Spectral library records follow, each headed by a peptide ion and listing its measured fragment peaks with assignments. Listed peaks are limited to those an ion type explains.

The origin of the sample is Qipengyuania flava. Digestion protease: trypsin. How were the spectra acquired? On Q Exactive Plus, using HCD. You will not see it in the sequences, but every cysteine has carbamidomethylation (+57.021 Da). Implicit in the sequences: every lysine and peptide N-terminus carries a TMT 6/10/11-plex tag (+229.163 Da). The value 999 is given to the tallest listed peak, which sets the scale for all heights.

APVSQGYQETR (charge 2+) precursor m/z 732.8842
1164.562; 999 y10
301.206; 978 b1
230.170; 812 cleaved tag
276.166; 645 y2
273.212; 532 a1
175.119; 270 y1
968.432; 144 y8
769.440; 139 b6
136.075; 130 immonium Y
1189.597; 129 b9
724.376; 113 precursor-NH3++
497.323; 113 b3
712.415; 88 b5
169.133; 87 internal-PV-CO
259.140; 85 y2-NH3
932.500; 80 b7
158.092; 78 y1-NH3
1060.551; 69 b8
584.360; 67 b4
723.875; 66 precursor-H2O++
753.354; 64 y6
398.260; 39 b2
582.787; 38 y10++
1147.535; 35 y10-NH3
881.415; 34 y7
1067.505; 34 y9
101.071; 31 immonium Q
197.128; 30 internal-PV
1146.548; 26 y10-H2O
112.087; 21 immonium R-NH3
Estimated confidence: high

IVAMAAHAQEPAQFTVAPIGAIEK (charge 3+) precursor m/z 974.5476
956.596; 999 y7
626.338; 724 b10++
786.473; 463 b6
1027.633; 434 y8
110.071; 373 immonium H
746.461; 345 y5
561.817; 315 b9++
230.170; 260 cleaved tag
889.465; 259 b15-H2O++
774.410; 258 b13++
376.275; 239 y1
505.318; 238 y2
1251.670; 234 b10
462.270; 234 b7++
497.787; 221 b8++
715.440; 215 b5
710.380; 203 b12++
297.155; 193 internal-PAQ
923.532; 144 b7
1227.755; 137 y10
674.866; 133 b11++
847.943; 130 b14++
1126.708; 129 y9
644.405; 126 b4
689.438; 124 y4
994.572; 124 b8
618.406; 114 y3
898.971; 113 b15++ isotope
343.254; 109 b1
1374.828; 100 y11
1122.633; 89 b9
983.515; 81 b17++
513.359; 80 b3
938.995; 80 b16-H2O++
442.324; 74 b2
859.540; 71 y6
898.467; 64 b15++
1670.984; 58 y14
339.202; 57 internal-APIG
315.259; 53 a1
200.103; 50 internal-AQ
895.540; 47 a7
169.097; 44 internal-PA
Estimated confidence: high